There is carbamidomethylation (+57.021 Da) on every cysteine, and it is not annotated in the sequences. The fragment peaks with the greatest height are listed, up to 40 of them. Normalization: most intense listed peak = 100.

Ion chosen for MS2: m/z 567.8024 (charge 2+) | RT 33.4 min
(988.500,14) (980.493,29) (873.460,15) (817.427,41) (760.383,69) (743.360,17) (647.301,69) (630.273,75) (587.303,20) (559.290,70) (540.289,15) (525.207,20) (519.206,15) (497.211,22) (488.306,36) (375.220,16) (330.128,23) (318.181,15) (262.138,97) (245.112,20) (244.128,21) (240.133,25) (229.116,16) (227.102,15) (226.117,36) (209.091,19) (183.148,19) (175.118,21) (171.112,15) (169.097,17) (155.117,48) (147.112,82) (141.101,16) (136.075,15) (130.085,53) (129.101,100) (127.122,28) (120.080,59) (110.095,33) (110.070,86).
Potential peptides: {"[Delta:H(2)C(2)]-KYDVDLLDK": "good, 90%"}
Modifications: an acetaldehyde adduct on the N-terminus; Monoisotopic mass: 1133.5968 Da; Mass error: -5.8 ppm; Bond coverage: 6 of 8; Protein: ABC transporter ATPase (Fjoh_4581, A5FB43); Position in protein: 90-98; Protein's organism: Flavobacterium johnsoniae; Neutral mass: 1133.590 Da
Explained peaks: 129.101 = y1-18, 262.138 = y2, 147.112 = y1, 630.273 = b5-17, 559.290 = prec-17^2, 760.383 = b6, 647.301 = b5, 130.085 = y1-17, 155.117 = b1, 817.427 = y7, 488.306 = y4, 980.493 = y8, 127.122 = a1, 330.128 = int(DVD), 244.128 = y2-18, 245.112 = y2-17, 743.360 = b6-17, 229.116 = int(DL), 375.220 = y3, 318.181 = b2, 136.075 = immonium Y, 873.460 = b7, 988.500 = b8

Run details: The sample was prepared from Flavobacterium johnsoniae UW101. Sample conditions: strain: UW101; material: soluble fraction; extract: SDS-PAGE gel bands, trypsin digest. Protease: trypsin. The measurements were made on Orbitrap Fusion Lumos.